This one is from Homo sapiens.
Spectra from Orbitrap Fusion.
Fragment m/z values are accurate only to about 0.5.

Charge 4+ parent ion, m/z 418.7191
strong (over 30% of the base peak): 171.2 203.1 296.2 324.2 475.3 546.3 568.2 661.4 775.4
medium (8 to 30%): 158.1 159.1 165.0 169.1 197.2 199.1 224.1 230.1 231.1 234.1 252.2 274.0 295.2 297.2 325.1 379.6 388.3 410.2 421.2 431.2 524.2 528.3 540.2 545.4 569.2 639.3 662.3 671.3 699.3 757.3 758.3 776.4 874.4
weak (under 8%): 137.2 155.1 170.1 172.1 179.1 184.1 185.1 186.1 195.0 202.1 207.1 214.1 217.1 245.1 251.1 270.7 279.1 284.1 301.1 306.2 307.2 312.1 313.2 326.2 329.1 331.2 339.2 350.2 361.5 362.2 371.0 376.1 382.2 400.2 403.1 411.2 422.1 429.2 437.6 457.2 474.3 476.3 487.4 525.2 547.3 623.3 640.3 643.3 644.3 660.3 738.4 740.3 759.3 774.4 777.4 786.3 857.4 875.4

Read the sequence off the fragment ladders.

The 4+ precursor at m/z 418.7191 corresponds to a neutral mass of 1670.847 Da.

The y ions, taken from the C-terminus, build up from water plus a proton (19.018):
y 155.1: +136.1 = a gap, left open
y 252.2: +97.1 = P
y 475.3: +223.1 = a gap, left open
y 546.3: +71.0 = A
y 661.4: +115.1 = D
y 775.4: +114.0 = N
y 874.4: +99.0 = V
Between the last y ion and the whole peptide (MH+): 797.5 = a gap, left open

b ions in order from the N-terminus, measured from a proton (1.007):
b2 324.2: +323.2 = perhaps C(+57.02) + Y, or H + W (order unknown)
b3 421.2: +97.0 = P
b4 568.2: +147.0 = F
b5 699.3: +131.1 = M

Across the two ladders, b 699.3 to the complement of y 874.4: 99.2 = V

Result: <323.2>PFMVVNDA<223.1>P<136.1>, incomplete where a mass is shown.

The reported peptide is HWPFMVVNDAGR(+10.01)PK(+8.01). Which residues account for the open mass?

Gap 323.2 -> HW (323.138)
Gap 223.1 -> GR(+10.01) (223.131)
Gap 136.1 -> K(+8.01) (136.109)
Peptide mass: 1670.847 Da (calculated).

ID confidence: 0.99
Peak assignments: 155.1: y1+; 159.1: imm. W; 234.1: y2-H2O+; 252.2: y2+; 296.2: a2+; 324.2: b2+; 388.3: y7++; 403.1: b3-H2O+; 421.2: b3+; 422.1: b3+ M+1; 475.3: y4+; 476.3: y4+ M+1; 487.4: y9++; 528.3: y5-H2O+; 540.2: a4+; 546.3: y5+; 547.3: y5+ M+1; 568.2: b4+; 569.2: b4+ M+1; 661.4: y6+; 662.3: y6+ M+1; 671.3: a5+; 699.3: b5+; 758.3: y7-NH3+; 775.4: y7+; 776.4: y7+ M+1; 874.4: y8+; 875.4: y8+ M+1